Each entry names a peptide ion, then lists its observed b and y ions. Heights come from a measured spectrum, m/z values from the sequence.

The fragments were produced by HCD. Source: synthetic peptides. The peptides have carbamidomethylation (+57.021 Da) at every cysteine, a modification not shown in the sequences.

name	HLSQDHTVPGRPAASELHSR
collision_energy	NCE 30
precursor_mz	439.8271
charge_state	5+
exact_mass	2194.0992
"mz","Relative","ion"
"175.1190","120","y1"
"200.1086","509","y3^2+"
"251.1503","470","b2"
"256.6506","280","y4^2+"
"262.1510","579","y2"
"323.1700","20","y9^3+"
"338.1823","20","b3"
"359.6670","240","b6^2+"
"364.6879","40","y6^2+"
"399.2099","749","y3"
"400.2065","210","y7^2+"
"410.1908","320","b7^2+"
"426.5618","480","y12^3+"
"435.7250","20","y8^2+"
"459.5846","30","y13^3+"
"459.7250","70","b8^2+"
"466.2408","50","b4"
"484.2514","100","y9^2+"
"489.9199","20","b14^3+"
"512.2939","190","y4"
"518.9305","80","b15^3+"
"538.9535","40","y15^3+"
"561.9448","130","b16^3+"
"577.2958","10","y16^3+"
"581.2678","320","b5"
"590.8127","70","y11^2+"
"639.3391","999","y12^2+"
"641.3365","70","y5"
"648.9927","70","y18^3+"
"688.8733","60","y13^2+"
"718.3267","60","b6"
"728.3686","60","y6"
"739.3972","110","y14^2+"
"799.4057","50","y7"
"807.9266","10","y15^2+"
"842.4135","60","b16^2+"
"865.4401","40","y16^2+"
"870.4428","50","y8"
"967.4955","80","y9"
$$$$

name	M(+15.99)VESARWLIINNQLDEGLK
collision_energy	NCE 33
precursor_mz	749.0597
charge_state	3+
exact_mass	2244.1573
"mz","Relative","ion"
"147.1128","380","y1"
"247.1111","390","b2"
"260.1969","130","y2"
"317.2183","380","y3"
"345.6656","60","b6^2+"
"376.1537","200","b3"
"438.7053","450","b7^2+"
"446.2609","549","y4"
"495.2473","400","b8^2+"
"551.7893","100","b9^2+"
"561.2878","460","y5"
"674.3719","619","y6"
"690.3239","210","b6"
"722.3743","90","b12^2+"
"786.4036","50","b13^2+"
"802.4305","220","y7"
"856.4781","270","y14^2+"
"876.4033","320","b7"
"891.9967","70","y15^2+"
"900.4591","60","b15^2+"
"916.4734","470","y8"
"935.5127","400","y16^2+"
"989.4873","989","b8"
"1000.0340","789","y17^2+"
"1030.5164","999","y9"
"1049.5682","160","y18^2+"
"1102.5714","809","b9"
"1143.6005","500","y10"
"1215.6554","180","b10"
"1256.6844","130","y11"
"1329.6984","60","b11"
$$$$

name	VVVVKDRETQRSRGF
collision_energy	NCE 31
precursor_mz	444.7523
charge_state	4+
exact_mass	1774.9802
"mz","Relative","ion"
"166.0863","20","y1"
"190.1080","10","y3^2+"
"199.1441","170","b2"
"233.6241","10","y4^2+"
"298.2125","70","b3"
"379.2088","50","y3"
"379.5355","20","y9^3+"
"426.2278","350","y7^2+"
"460.5761","999","y11^3+"
"466.2408","50","y4"
"490.7491","50","y8^2+"
"493.5989","140","y12^3+"
"526.6218","999","y13^3+"
"559.6445","440","y14^3+"
"568.7996","90","y9^2+"
"622.3420","40","y5"
"626.3130","150","y10^2+"
"690.3605","270","y11^2+"
"739.8948","40","y12^2+"
"750.4006","20","y6"
"851.4482","350","y7"
"980.4908","20","y8"
"1136.5919","40","y9"
$$$$

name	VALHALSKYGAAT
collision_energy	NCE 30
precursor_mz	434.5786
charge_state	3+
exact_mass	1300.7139
"mz","Relative","ion"
"120.0655","999","y1"
"171.1128","270","b2"
"191.1026","170","y2"
"211.1315","40","b4^2+"
"246.6501","20","b5^2+"
"284.1969","20","b3"
"405.7214","20","y8^2+"
"421.2558","190","b4"
"441.2400","70","y9^2+"
"482.2245","40","y5"
"492.2929","300","b5"
"509.7694","759","y10^2+"
"520.7980","30","b10^2+"
"556.3166","40","b11^2+"
"566.3115","150","y11^2+"
"591.8351","30","b12^2+"
"601.8300","350","y12^2+"
"605.3770","180","b6"
"610.3195","70","y6"
"692.4090","120","b7"
"697.3515","230","y7"
"810.4356","200","y8"
"820.5040","50","b8"
"881.4727","260","y9"
"1018.5316","30","y10"
$$$$

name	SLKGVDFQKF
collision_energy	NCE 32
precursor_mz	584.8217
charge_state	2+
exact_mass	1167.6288
"mz","Relative","ion"
"166.0863","579","y1"
"201.1234","240","b2"
"294.1812","999","y2"
"329.2183","70","b3"
"386.2398","170","b4"
"422.2398","180","y3"
"484.7636","679","y8^2+"
"485.3082","160","b5"
"541.3057","50","y9^2+"
"569.3082","190","y4"
"600.3351","430","b6"
"684.3351","210","y5"
"747.4036","270","b7"
"783.4036","130","y6"
"840.4250","809","y7"
"968.5200","609","y8"
"1003.5571","70","b9"
$$$$

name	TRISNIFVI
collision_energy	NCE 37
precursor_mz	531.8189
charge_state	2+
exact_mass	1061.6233
"mz","Relative","ion"
"132.1019","160","y1"
"231.1703","200","y2"
"258.1561","20","b2"
"286.6612","20","b5^2+"
"343.2032","20","b6^2+"
"371.2401","10","b3"
"458.2722","20","b4"
"572.3151","619","b5"
"685.3992","999","b6"
"805.4818","210","y7"
"832.4676","729","b7"
"931.5359","90","b8"
$$$$

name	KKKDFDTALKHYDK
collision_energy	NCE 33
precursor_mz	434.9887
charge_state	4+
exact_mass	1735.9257
"mz","Relative","ion"
"129.1022","999","b2^2+"
"147.1128","230","y1"
"250.6632","30","b4^2+"
"257.1972","60","b2"
"262.1397","170","y2"
"281.6346","350","y4^2+"
"324.1974","20","b5^2+"
"325.8468","20","y8^3+"
"345.6821","40","y5^2+"
"364.1891","40","y9^3+"
"381.7109","50","b6^2+"
"385.2922","10","b3"
"402.2242","80","y6^2+"
"425.2031","270","y3"
"432.2347","30","b7^2+"
"437.7427","120","y7^2+"
"438.2506","60","b11^3+"
"467.7533","60","b8^2+"
"488.2665","160","y8^2+"
"494.2525","10","y12^3+"
"500.3191","20","b4"
"524.2953","20","b9^2+"
"530.9473","50","b13^3+"
"536.9509","100","y13^3+"
"545.7800","70","y9^2+"
"562.2620","280","y4"
"619.3142","30","y10^2+"
"676.8277","40","y11^2+"
"690.3569","90","y5"
"740.8752","40","y12^2+"
"762.4145","20","b6"
"803.4410","60","y6"
"874.4781","30","y7"
"934.4993","30","b8"
"1047.5834","20","b9"
$$$$

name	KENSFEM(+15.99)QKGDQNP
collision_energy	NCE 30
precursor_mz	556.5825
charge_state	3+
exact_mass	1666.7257
"mz","Relative","ion"
"258.1448","80","b2"
"358.1721","40","y3"
"368.1690","40","b6^2+"
"372.1878","120","b3"
"441.6867","80","b7^2+"
"459.2198","240","b4"
"569.7635","80","b9^2+"
"598.2742","120","b10^2+"
"606.2882","320","b5"
"655.7877","999","b11^2+"
"658.3155","200","y6"
"735.3308","440","b6"
"882.3662","200","b7"
"1010.4247","200","b8"
$$$$

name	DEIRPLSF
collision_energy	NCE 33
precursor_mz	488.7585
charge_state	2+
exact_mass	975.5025
"mz","Relative","ion"
"166.0863","779","y1"
"253.1183","500","y2"
"306.1610","40","b5^2+"
"406.2191","20","b7^2+"
"463.2551","50","y4"
"514.2620","999","b4"
"611.3148","50","b5"
"724.3988","609","b6"
"811.4308","210","b7"
$$$$

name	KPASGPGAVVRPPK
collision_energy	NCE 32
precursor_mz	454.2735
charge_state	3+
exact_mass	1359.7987
"mz","Relative","ion"
"147.1128","30","y1"
"171.1128","20","y3^2+"
"226.1550","60","b2"
"244.1656","60","y2"
"269.6528","10","b6^2+"
"297.1921","40","b3"
"298.1635","50","b7^2+"
"298.6976","70","y5^2+"
"333.6821","60","b8^2+"
"341.2183","250","y3"
"348.2318","160","y6^2+"
"383.2163","10","b9^2+"
"383.7503","40","y7^2+"
"384.2242","10","b4"
"441.2456","290","b5"
"460.7874","200","y9^2+"
"489.2982","110","y10^2+"
"497.3195","290","y4"
"510.8011","180","b11^2+"
"532.8142","150","y11^2+"
"559.3275","60","b12^2+"
"568.3328","150","y12^2+"
"595.3198","390","b7"
"596.3879","999","y5"
"607.8538","100","b13^2+"
"616.8591","559","y13^2+"
"666.3569","500","b8"
"695.4563","430","y6"
"765.4254","80","b9"
"766.4934","120","y7"
"823.5148","230","y8"
"920.5676","110","y9"
"977.5891","80","y10"
"1064.6211","100","y11"
"1135.6582","30","y12"
$$$$

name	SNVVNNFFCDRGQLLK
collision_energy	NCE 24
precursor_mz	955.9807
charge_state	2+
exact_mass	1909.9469
"mz","Relative","ion"
"147.1128","400","y1"
"202.0822","599","b2"
"260.1969","400","y2"
"301.1506","999","b3"
"400.2191","400","b4"
"714.4621","599","y6"
"756.3748","400","y12^2+"
"769.8439","200","b13^2+"
"805.9090","799","y13^2+"
"826.3859","599","b14^2+"
"855.4432","599","y14^2+"
"882.9279","599","b15^2+"
"912.4647","200","y15^2+"
"989.5197","400","y8"
"1136.5881","599","y9"
"1197.4994","200","b10"
"1511.7423","799","y12"
"1651.7645","400","b14"
"1764.8486","200","b15"
$$$$

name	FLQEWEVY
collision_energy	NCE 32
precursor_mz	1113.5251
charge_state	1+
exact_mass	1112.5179
"mz","Relative","ion"
"182.0812","127","y1"
"261.1598","549","b2"
"281.1496","155","y2"
"389.2183","999","b3"
"518.2609","732","b4"
"596.2715","28","y4"
"704.3402","281","b5"
"833.3828","464","b6"
"932.4512","113","b7"
$$$$

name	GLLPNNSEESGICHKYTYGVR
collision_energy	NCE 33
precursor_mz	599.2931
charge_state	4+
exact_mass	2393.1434
"mz","Relative","ion"
"171.1128","450","b2"
"175.1190","180","y1"
"284.1969","210","b3"
"331.2088","150","y3"
"443.7427","20","y7^2+"
"480.9066","100","y12^3+"
"494.2722","170","y4"
"512.2722","150","y8^2+"
"523.9208","20","y13^3+"
"592.2875","430","y9^2+"
"595.3198","240","y5"
"648.8295","100","y10^2+"
"677.3403","410","y11^2+"
"704.3252","999","y18^3+"
"720.8563","749","y12^2+"
"742.0199","120","y19^3+"
"758.3832","679","y6"
"785.3776","470","y13^2+"
"849.8989","350","y14^2+"
"886.4781","330","y7"
"893.4149","370","y15^2+"
"950.4363","490","y16^2+"
"950.9465","440","b17^2+"
"1007.4578","490","y17^2+"
"1023.5370","190","y8"
"1183.5677","150","y9"
"1353.6732","20","y11"
"1440.7052","20","y12"
$$$$

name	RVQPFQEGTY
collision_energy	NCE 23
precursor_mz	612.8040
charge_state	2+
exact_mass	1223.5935
"mz","Relative","ion"
"182.0812","480","y1"
"256.1768","50","b2"
"283.1288","230","y2"
"314.6819","10","b5^2+"
"340.1503","90","y3"
"378.7112","40","b6^2+"
"384.2354","999","b3"
"443.2325","100","b7^2+"
"469.1929","120","y4"
"471.7432","170","b8^2+"
"481.2881","20","b4"
"522.2671","470","b9^2+"
"597.2515","70","y5"
"628.3566","210","b5"
"756.4152","450","b6"
"841.3727","430","y7"
"885.4577","360","b7"
"942.4792","320","b8"
"969.4312","20","y8"
"1043.5269","400","b9"
$$$$